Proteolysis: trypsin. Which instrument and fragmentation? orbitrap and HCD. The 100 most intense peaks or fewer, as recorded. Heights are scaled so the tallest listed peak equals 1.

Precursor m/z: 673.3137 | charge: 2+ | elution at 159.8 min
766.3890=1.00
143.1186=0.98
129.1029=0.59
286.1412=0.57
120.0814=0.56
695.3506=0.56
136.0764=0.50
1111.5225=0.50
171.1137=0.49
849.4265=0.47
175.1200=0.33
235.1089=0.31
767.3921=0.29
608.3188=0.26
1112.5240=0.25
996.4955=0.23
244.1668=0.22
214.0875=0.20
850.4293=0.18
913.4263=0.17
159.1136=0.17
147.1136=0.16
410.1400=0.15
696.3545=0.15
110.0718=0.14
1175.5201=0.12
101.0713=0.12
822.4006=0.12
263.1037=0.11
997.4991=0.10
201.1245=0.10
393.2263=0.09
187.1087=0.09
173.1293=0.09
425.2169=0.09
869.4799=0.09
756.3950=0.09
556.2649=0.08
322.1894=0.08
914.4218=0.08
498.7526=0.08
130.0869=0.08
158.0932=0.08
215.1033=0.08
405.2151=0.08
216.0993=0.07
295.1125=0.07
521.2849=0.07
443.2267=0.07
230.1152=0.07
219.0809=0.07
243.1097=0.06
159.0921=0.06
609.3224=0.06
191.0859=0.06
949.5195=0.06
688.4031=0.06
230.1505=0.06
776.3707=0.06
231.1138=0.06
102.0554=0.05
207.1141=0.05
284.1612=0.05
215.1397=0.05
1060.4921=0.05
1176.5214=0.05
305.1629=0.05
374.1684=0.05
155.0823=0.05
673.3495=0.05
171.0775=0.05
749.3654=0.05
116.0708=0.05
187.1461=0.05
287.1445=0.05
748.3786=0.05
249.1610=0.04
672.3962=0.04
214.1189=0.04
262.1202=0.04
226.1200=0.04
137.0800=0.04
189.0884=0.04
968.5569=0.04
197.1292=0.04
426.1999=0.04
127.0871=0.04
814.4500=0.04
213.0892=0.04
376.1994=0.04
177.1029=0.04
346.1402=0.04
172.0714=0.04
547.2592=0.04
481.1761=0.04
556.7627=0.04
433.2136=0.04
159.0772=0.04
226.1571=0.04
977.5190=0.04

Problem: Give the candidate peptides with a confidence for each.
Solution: {"AVDFM[Oxidation]ASSQAFR": 0.99}

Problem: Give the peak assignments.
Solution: 101.0713 -> Q immonium, 120.0814 -> F immonium, 143.1186 -> a2, 158.0932 -> y1-NH3, 159.0772 -> int AS, 171.1137 -> b2, 175.1200 -> y1, 187.1087 -> int VD-CO, 191.0859 -> int M[Oxidation]A-CO, 215.1033 -> int VD, 216.0993 -> int SQ, 219.0809 -> int M[Oxidation]A, 235.1089 -> int DF-CO, 263.1037 -> int DF, 286.1412 -> b3, 287.1445 -> b3 M+1, 295.1125 -> int FM[Oxidation], 305.1629 -> y2-NH3, 322.1894 -> y2, 374.1684 -> int ASSQ, 376.1994 -> y3-NH3, 393.2263 -> y3, 405.2151 -> a4, 410.1400 -> int DFM[Oxidation], 433.2136 -> b4, 481.1761 -> int DFM[Oxidation]A, 521.2849 -> y4, 608.3188 -> y5, 609.3224 -> y5 M+1, 695.3506 -> y6, 696.3545 -> y6 M+1, 748.3786 -> y7-H2O, 749.3654 -> y7-NH3, 766.3890 -> y7, 767.3921 -> y7 M+1, 849.4265 -> y8-CH4SO, 850.4293 -> y8-CH4SO M+1, 913.4263 -> y8, 914.4218 -> y8 M+1, 996.4955 -> y9-CH4SO, 997.4991 -> y9-CH4SO M+1, 1060.4921 -> y9, 1111.5225 -> y10-CH4SO, 1112.5240 -> y10-CH4SO M+1, 1175.5201 -> y10, 1176.5214 -> y10 M+1